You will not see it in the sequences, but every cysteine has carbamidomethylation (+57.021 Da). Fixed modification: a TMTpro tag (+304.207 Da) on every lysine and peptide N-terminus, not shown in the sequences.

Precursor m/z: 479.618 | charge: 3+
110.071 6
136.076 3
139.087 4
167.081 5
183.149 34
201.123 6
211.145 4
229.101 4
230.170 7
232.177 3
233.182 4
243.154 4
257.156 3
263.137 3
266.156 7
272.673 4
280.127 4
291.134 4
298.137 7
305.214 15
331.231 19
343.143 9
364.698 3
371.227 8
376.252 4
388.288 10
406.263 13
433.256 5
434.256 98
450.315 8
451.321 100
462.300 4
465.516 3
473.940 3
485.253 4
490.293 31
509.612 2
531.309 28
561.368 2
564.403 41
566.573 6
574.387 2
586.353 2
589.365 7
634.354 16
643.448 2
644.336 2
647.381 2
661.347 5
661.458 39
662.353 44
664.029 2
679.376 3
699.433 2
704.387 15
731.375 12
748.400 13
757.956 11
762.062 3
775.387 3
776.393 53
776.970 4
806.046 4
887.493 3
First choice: EPMNPIK (secure)
Modifications: only the fixed ones | Formula: C52[13C]14H111N11[15N]4O17S | Monoisotopic mass: 1435.8354 Da | Organism: Homo sapiens | Observed mass: 1435.832 Da | Residues the ladder does not order: none
Peak labels:
int(PI-CO)	183.149
int(PI)	211.145
int(PM)	229.101
tag ion	305.214
y3++	331.231
int(PMN)	343.143
a1	406.263
b1	434.256
y1	451.321
p-NH3+++	473.940
b2	531.309
y2	564.403
a3	634.354
y3-H2O	643.448
b3-H2O	644.336
y3	661.458
b3	662.353
a4	748.400
b4	776.393

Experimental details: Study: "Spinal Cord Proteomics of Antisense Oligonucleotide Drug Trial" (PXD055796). Sample: Homo sapiens. The proteins were cleaved with trypsin. These are HCD spectra acquired on Orbitrap Astral.